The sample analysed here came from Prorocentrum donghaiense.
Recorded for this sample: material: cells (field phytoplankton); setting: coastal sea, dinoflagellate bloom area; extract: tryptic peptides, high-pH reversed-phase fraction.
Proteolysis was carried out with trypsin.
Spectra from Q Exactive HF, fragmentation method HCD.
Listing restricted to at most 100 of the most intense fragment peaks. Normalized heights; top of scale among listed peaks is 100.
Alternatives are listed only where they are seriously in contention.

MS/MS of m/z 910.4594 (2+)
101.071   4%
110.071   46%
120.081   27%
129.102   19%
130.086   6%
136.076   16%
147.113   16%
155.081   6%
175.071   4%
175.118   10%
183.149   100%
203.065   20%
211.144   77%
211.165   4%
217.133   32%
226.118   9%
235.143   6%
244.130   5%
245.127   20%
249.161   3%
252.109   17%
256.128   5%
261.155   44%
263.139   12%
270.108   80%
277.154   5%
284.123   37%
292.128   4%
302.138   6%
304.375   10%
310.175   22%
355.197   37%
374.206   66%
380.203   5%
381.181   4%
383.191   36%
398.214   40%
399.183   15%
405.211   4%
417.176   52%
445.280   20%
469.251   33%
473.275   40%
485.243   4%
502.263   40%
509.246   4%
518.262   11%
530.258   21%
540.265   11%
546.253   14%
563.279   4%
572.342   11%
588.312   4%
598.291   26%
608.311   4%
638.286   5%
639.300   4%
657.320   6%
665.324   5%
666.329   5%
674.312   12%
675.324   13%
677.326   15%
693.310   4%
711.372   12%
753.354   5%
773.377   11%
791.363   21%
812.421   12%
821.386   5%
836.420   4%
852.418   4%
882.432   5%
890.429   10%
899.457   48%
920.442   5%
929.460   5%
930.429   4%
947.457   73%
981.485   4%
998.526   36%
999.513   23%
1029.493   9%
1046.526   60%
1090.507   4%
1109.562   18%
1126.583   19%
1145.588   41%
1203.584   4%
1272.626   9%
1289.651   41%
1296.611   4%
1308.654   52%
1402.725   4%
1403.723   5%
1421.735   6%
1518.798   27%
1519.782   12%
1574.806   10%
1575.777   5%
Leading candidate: DSVPIYVVGVNHTEYK
Confidence: 90%
Formula: C83H126N20O26
Theoretical neutral mass: 1818.9152 Da
Precursor mass error: -6.0 ppm
Matched intensity: 38%
Cleavages seen: 13 of 15
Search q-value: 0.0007
Order taken from the database: D1-S2, T13-E14
Assignments: 947.457 [y8], 374.206 [PIY internal], 1046.526 [y9], 1308.654 [y11], 110.071 [H immonium], 1145.588 [y10], 473.275 [VPIY internal], 284.123 [b3-H2O], 1518.798 [y13], 310.175 [y2], 791.363 [y6], 203.065 [b2], 1126.583 [b11-NH3], 129.102 [y1-H2O], 147.113 [y1], 136.076 [Y immonium], 399.183 [b4], 677.326 [y5], 675.324 [b6], 711.372 [y12^2], 572.342 [PIYVV internal], 540.265 [y4], 890.429 [y7], 1029.493 [y9-NH3], 1421.735 [y12], 302.138 [b3], 657.320 [b6-H2O], 130.086 [y1-NH3], 929.460 [y8-H2O], 1403.723 [y12-H2O], 930.429 [y8-NH3], 381.181 [b4-H2O], 175.071 [a2]